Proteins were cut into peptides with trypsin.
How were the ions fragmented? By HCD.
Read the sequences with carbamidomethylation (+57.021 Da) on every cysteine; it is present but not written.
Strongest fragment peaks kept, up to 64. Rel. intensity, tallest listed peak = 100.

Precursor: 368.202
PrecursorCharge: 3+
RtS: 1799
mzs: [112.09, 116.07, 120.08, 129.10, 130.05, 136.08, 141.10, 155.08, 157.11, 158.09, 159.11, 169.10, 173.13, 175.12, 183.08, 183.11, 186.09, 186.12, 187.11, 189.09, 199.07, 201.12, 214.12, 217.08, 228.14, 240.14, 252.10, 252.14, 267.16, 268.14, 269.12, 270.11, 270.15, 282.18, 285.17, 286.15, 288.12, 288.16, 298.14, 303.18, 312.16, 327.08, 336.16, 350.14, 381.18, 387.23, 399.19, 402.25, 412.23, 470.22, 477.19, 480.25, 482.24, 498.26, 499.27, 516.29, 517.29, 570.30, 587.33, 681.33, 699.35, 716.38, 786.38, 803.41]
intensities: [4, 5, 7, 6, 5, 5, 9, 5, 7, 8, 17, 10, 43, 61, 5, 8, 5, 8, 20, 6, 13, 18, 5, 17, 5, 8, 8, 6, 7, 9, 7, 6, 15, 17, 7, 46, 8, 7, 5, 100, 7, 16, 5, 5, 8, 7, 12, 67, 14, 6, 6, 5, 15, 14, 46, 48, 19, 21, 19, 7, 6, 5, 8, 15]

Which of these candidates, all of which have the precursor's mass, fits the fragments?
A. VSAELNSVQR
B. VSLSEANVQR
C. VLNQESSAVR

B
Totals of matched b and y ions: 4 for A, 9 for B and 1 for C.

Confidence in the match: very strong
Assignments:
ion	m/z
y2	303.18
y3	402.25
y1	175.12
y4	516.29
y2-NH3	286.15
y4-NH3	499.27
internal SL-CO	173.13
y5-NH3	570.30
b2	187.11
y5	587.33
internal SL	201.12
internal SE	217.08
b3-H2O	282.18
a2	159.11
internal SLS-H2O	270.15
y7	803.41
b5-H2O	498.26
internal SE-H2O	199.07
b2-H2O	169.10
y1-NH3	158.09
internal NV-CO	186.12
internal SEA	288.12
internal SL-H2O	183.11
y7-NH3	786.38
y1-H2O	157.11
y2-H2O	285.17
internal SLS	288.16
b4	387.23
internal SE-CO	189.09
internal SEA-H2O	270.11
y6-NH3	699.35
internal VQ	228.14
internal NV	214.12
internal AN	186.09
y6	716.38
immonium R-NH3	112.09